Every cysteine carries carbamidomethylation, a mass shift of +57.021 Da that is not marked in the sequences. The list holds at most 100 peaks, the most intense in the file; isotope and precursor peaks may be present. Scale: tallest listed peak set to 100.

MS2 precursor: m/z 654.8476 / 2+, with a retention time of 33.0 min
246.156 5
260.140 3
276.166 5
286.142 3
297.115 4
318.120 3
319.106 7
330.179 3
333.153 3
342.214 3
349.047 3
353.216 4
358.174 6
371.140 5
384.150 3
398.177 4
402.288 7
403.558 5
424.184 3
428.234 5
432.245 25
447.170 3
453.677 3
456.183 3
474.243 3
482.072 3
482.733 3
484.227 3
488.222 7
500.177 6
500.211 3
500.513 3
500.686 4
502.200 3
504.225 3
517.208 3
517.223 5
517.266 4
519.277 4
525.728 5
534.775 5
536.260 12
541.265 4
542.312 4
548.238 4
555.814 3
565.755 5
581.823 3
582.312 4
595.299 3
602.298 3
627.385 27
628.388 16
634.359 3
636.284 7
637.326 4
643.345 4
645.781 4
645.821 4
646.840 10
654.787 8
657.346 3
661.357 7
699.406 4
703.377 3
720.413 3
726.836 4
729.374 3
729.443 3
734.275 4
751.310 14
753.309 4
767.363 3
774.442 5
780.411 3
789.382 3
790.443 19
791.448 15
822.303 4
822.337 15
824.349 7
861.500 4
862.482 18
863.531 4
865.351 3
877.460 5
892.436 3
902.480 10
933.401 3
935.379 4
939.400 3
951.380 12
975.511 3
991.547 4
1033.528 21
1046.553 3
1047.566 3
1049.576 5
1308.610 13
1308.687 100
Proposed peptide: FKMELEVPTSK 90%
Precursor error: +0.9 ppm
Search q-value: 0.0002
Neutral mass: 1307.681 Da
Peak annotations: b2 (276.166), y4 (432.245), y9(2+) (517.266), b4 (536.260), b7 (877.460), y8 (902.480), y9 (1033.528), parent (1308.687)

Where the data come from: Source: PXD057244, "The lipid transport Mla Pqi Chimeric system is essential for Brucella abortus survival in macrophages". organism=Brucella abortus. Experimental condition: material: cell lysate; extract: Strep-tag affinity pull-down of MpcA (MagStrep XT beads). Proteins were subjected to digestion with trypsin. Acquired on timsTOF Pro.